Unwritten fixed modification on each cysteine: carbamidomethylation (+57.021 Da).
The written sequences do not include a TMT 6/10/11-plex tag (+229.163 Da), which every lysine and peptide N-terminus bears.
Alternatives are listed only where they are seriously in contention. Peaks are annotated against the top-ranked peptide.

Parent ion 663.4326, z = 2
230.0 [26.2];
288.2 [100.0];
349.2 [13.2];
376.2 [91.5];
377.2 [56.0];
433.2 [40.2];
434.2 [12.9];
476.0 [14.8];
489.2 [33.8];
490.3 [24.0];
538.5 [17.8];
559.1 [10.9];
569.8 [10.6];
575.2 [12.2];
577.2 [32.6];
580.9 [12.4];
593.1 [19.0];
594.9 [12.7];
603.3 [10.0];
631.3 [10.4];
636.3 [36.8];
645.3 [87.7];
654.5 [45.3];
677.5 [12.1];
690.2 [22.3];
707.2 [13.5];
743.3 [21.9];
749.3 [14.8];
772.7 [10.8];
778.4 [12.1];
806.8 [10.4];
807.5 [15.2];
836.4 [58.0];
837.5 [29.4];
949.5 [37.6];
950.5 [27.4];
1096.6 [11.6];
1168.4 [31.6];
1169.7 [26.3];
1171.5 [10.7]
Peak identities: {"y1": 376.2, "y5": 836.4, "precursor-H2O++": 654.5, "y6": 949.5, "y3": 636.3, "y2": 489.2, "b3": 577.2, "y5 isotope": 837.5, "b4": 690.2, "y4": 749.3, "a1": 349.2, "b3-H2O": 559.1}
Matches:
1. FLSLFLK: tentative
2. FLSIFLK: tentative
Leucine and isoleucine cannot be told apart here.

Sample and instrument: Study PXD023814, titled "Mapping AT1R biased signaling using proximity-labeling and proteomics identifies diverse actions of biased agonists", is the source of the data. Taxonomy: Homo sapiens. Sample details: material: cells (streptavidin-enriched proximity-labeled proteins); genotype: doxycycline-inducible AT1R-APEX overexpression; extract: biotin-streptavidin enrichment; method: TMT multiplexed labeling, Orbitrap. The digestion used trypsin. MS/MS fragmentation: CID. Expect fragment mass errors of up to 0.5 m/z.